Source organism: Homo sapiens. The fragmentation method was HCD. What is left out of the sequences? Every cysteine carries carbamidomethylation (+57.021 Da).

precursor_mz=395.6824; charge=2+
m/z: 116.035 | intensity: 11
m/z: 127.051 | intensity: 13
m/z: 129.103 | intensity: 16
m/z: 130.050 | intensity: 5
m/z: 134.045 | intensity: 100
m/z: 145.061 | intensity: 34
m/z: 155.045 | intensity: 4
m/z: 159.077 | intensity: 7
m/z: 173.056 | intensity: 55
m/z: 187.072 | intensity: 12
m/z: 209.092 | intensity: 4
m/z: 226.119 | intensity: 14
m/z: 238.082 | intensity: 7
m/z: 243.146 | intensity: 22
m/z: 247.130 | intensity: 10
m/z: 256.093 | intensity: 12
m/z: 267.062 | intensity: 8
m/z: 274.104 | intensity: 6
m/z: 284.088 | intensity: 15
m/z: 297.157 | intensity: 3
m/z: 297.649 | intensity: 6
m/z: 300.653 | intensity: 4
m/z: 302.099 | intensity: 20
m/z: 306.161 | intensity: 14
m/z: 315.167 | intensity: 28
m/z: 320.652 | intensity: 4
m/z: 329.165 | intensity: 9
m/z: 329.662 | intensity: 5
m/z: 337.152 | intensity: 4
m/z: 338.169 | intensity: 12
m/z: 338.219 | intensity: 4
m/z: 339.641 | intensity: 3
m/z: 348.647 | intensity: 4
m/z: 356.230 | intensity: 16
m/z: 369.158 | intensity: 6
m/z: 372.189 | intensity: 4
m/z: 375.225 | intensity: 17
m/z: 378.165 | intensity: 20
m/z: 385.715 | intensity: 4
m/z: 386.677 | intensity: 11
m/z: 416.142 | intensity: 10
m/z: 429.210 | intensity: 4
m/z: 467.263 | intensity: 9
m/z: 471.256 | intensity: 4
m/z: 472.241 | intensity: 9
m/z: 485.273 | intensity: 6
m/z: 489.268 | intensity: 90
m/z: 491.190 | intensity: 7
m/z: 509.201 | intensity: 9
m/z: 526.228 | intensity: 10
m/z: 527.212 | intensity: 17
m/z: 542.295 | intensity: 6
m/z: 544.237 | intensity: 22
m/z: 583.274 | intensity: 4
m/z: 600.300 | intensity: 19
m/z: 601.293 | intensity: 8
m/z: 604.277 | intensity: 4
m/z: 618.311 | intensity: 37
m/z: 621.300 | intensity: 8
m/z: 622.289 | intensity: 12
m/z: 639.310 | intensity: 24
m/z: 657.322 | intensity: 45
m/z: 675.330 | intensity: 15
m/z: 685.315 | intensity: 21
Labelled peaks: y1 +D (134.05), y2 +L (247.13), y3 +K (375.23), y4 +N (489.27), y5 +E (618.31), y6 +G (675.33), y6^2+ (338.17), b2 +DG (173.06), b3 +E (302.10), b4 +N (416.14), b5 +K (544.24), b6 +L (657.32), b6^2+ (329.17), y1-H2O (116.04), y4-H2O (471.26), y4-NH3 (472.24), y5-H2O (600.30), y5-H2O^2+ (300.65), b2-H2O (155.05), b3-H2O (284.09), b5-H2O (526.23), b5-NH3 (527.21), b6-H2O (639.31), b6-NH3^2+ (320.65), a2 (145.06), a3 (274.10), prec-H2O^2+ (386.68), int(GE-CO) (159.08), int(GE) (187.07), int(NK) (243.15), int(NKL) (356.23), int(ENK) (372.19), int(GENK) (429.21), int(ENKL) (485.27)
Candidate: DGENKLD
How sure: 0.99
Mods: none
Precursor mass error: -0.3 ppm
Backbone bonds with an ion: 6 of 6
Source protein: Ankyrin repeat and MYND domain-containing protein 2 (ANKMY2, Q8IV38)
Species: Homo sapiens
Precursor neutral mass: 789.350 Da
Residues the ladder does not order: none